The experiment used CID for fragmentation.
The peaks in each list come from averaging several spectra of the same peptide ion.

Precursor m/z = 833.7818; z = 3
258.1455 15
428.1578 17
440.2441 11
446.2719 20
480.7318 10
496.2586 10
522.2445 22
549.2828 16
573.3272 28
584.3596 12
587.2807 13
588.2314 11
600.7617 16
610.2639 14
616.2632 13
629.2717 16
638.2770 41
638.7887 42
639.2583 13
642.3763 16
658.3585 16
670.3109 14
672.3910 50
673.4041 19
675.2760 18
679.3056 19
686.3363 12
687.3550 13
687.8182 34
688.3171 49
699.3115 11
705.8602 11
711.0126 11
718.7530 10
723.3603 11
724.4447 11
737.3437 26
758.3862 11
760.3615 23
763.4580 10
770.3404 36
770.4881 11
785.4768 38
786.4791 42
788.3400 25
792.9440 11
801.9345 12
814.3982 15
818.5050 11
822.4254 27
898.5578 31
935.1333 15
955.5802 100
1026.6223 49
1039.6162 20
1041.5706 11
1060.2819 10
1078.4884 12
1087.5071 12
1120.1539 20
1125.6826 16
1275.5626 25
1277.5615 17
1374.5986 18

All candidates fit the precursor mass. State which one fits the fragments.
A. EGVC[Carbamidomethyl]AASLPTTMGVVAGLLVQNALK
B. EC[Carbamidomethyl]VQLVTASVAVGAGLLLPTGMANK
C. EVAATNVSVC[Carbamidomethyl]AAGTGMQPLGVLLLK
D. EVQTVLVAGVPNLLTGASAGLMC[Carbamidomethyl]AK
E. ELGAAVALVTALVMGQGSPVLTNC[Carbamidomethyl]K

Which one? A, EGVC[Carbamidomethyl]AASLPTTMGVVAGLLVQNALK.

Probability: 0.99
Assignments: 955.5802: y9; 672.3910: y6; 1026.6223: y10; 785.4768: y7; 770.3404: b8-H2O; 898.5578: y8; 573.3272: y5; 788.3400: b8; 1275.5626: b13; 760.3615: a8; 673.4041: y6 M+1; 675.2760: b7; 1374.5986: b14; 428.1578: b4-H2O; 1125.6826: y11; 258.1455: a3; 587.2807: int. PTTMGV; 1087.5071: b11; 588.2314: b6